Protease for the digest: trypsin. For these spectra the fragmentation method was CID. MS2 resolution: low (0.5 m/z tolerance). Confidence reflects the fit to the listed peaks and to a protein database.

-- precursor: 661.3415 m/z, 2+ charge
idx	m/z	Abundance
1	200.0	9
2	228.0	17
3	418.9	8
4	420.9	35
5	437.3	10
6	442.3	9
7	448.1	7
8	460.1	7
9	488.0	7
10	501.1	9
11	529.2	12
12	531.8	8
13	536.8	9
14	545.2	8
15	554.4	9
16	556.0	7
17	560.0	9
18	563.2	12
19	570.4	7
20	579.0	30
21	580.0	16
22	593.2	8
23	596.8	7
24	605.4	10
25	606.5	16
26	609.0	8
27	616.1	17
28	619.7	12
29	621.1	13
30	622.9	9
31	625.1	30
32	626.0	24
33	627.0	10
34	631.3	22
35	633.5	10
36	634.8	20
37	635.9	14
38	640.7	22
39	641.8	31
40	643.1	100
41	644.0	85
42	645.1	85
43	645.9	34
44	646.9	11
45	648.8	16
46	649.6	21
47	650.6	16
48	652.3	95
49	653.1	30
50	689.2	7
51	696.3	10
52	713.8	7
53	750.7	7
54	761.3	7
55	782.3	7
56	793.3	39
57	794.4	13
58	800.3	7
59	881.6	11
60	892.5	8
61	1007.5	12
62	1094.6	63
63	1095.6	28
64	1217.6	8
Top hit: NLSDVFWEAIK
Confidence: 99%
Mods: none
Calculated mass: 1320.6714 Da
Precursor mass error: -2.2 ppm
Share of listed intensity explained: 25%
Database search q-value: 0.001
Residues whose order the peaks leave open: N1-L2, F6-W7, E8-K11
Ion assignments: 200.0 a2+; 228.0 b2+; 442.3 y4-H2O+; 460.1 y4+; 529.2 b5+; 652.3 precursor-H2O++; 793.3 y6+; 794.4 y6+ iso1; 892.5 y7+; 1007.5 y8+; 1094.6 y9+; 1095.6 y9+ iso1